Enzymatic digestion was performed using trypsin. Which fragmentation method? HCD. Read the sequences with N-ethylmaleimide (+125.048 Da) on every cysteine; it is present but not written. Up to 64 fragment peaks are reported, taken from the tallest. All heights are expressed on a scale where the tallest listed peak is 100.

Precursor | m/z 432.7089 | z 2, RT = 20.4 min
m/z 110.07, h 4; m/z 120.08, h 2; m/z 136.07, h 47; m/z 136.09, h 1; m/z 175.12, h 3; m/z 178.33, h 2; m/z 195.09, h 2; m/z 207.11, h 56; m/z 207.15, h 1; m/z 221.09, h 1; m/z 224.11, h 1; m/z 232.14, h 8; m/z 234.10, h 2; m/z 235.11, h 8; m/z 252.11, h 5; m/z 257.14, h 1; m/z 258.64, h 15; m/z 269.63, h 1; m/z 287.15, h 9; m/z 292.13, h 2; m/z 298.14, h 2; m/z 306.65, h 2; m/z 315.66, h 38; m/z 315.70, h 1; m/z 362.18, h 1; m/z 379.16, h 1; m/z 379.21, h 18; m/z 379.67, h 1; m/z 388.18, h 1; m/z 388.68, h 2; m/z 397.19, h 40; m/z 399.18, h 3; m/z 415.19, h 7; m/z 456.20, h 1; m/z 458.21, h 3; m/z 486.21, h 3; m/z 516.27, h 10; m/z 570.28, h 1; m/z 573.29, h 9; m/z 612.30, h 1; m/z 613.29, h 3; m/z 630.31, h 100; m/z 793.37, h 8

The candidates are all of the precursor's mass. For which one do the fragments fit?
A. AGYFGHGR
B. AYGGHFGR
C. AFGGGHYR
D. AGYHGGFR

AYGGHFGR, candidate B. Matching the b and y ions to the spectrum gives 7 for A, 14 for B, 3 for C and 8 for D.

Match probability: 0.99
Peak identities:
110.07: imm(H)
120.08: imm(F)
136.07: imm(Y)
175.12: y1
195.09: internal GH
207.11: a2
221.09: internal YG
232.14: y2
235.11: b2
252.11: internal GGH
258.64: y4²⁺
287.15: y5²⁺
292.13: b3
315.66: y6²⁺
362.18: y3-NH3
379.21: y3
388.68: y7-NH3²⁺
397.19: y7²⁺
399.18: internal GGHF
458.21: a5
486.21: b5
516.27: y4
573.29: y5
613.29: y6-NH3
630.31: y6
793.37: y7